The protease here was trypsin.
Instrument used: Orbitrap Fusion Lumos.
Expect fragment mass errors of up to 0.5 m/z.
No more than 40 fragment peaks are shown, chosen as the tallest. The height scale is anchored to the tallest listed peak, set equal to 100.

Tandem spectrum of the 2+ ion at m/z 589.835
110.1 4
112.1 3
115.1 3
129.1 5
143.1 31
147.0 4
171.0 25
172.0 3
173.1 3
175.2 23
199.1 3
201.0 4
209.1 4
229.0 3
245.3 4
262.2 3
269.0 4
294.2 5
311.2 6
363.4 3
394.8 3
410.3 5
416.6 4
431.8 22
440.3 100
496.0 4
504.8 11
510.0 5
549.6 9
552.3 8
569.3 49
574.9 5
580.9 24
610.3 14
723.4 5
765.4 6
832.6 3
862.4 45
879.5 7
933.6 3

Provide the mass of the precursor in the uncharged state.
Neutral mass: 1177.655 Da; formula: (m/z − 1.00728) × 2.

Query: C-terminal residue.
R = arginine.

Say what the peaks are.
143.1 [a2], 171.0 [b2], 175.2 [y1], 262.2 [y2], 363.4 [y6^2], 440.3 [y8^2], 504.8 [y9^2], 552.3 [y5-NH3], 569.3 [y5], 580.9 [parent-H2O^2], 610.3 [b6], 765.4 [y7-NH3], 862.4 [y8-NH3], 879.5 [y8]

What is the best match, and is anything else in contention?
AVEPGRPPLSR 99%

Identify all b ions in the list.
b2 and b6.

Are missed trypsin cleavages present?
Missed sites: 0.

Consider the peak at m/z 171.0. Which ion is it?
m/z 171.0 corresponds to b2, i.e. the first 2 residues (AV), charge 1+.

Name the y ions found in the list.
y1, y2, y5, y6, y8 and y9.